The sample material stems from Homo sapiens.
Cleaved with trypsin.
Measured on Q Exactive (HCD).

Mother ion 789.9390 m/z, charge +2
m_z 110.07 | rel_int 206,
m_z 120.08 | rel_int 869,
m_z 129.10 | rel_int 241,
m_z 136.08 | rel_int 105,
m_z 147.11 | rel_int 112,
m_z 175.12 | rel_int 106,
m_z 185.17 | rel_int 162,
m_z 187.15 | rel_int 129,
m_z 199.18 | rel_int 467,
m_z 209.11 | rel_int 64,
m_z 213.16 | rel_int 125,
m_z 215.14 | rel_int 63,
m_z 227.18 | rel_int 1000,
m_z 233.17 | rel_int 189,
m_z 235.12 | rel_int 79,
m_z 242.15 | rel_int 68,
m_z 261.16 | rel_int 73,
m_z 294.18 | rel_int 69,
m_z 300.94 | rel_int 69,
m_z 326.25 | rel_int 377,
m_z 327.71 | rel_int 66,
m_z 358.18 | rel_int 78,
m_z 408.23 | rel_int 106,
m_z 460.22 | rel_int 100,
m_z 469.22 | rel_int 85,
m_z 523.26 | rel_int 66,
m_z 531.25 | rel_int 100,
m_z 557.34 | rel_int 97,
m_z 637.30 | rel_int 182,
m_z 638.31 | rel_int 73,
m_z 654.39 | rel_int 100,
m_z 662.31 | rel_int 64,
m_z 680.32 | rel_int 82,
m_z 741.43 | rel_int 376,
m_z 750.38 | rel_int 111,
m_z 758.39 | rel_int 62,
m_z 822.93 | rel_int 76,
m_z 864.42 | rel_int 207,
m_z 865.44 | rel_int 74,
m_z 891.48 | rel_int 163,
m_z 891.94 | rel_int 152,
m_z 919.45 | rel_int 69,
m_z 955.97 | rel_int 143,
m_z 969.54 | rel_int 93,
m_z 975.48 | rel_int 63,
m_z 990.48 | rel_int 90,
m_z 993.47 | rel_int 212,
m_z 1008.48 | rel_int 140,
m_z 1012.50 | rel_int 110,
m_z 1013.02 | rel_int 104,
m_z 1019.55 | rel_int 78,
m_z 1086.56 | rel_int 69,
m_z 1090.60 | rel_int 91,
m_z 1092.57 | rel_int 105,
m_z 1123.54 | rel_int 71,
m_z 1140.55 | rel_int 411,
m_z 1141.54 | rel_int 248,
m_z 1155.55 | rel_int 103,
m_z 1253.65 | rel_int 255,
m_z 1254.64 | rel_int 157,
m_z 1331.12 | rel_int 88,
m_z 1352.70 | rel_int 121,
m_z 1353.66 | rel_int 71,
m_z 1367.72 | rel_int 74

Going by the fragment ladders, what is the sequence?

Given a precursor m/z of 789.9390 and a charge of 2+, the neutral mass equals 1577.863 Da.

y series from the C-terminal end, starting value H2O + H+ (19.018):
y1 147.11: +128.09 = K
y2 294.18: +147.07 = F
y3 408.23: +114.05 = N
y4 523.26: +115.03 = D
y5 637.30: +114.04 = N
y6 750.38: +113.08 = L/I
y7 864.42: +114.04 = N
y8 993.47: +129.05 = E
y9 1140.55: +147.08 = F
y10 1253.65: +113.10 = L/I
y11 1352.70: +99.05 = V
Interval from the last y ion to the full peptide (MH+): 226.17 = a gap consistent with L/I + L/I

b-ion series, N-terminus onward, starting at 1.007 (a proton):
b2 227.18: +226.17 = a gap consistent with L/I + L/I
b3 326.25: +99.07 = V

These steps get as far as <226.17>VLFENLNDNFK, leaving the gaps open. Any L could be I.

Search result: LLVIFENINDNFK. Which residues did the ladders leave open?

- LL: calculated 226.168, observed 226.17
Whole peptide: calculated 1577.845 Da, measured 1577.863.

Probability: 99%
Identified fragments: 147.11 y1 | 294.18 y2 | 408.23 y3 | 523.26 y4 | 637.30 y5 | 750.38 y6 | 864.42 y7 | 993.47 y8 | 1140.55 y9 | 1253.65 y10 | 1352.70 y11 | 227.18 b2 | 326.25 b3 | 129.10 y1-H2O | 1123.54 y9-NH3 | 199.18 a2 | 185.17 LV-CO internal | 213.16 LV internal | 233.17 IF-CO internal | 261.16 IF internal | 120.08 immonium F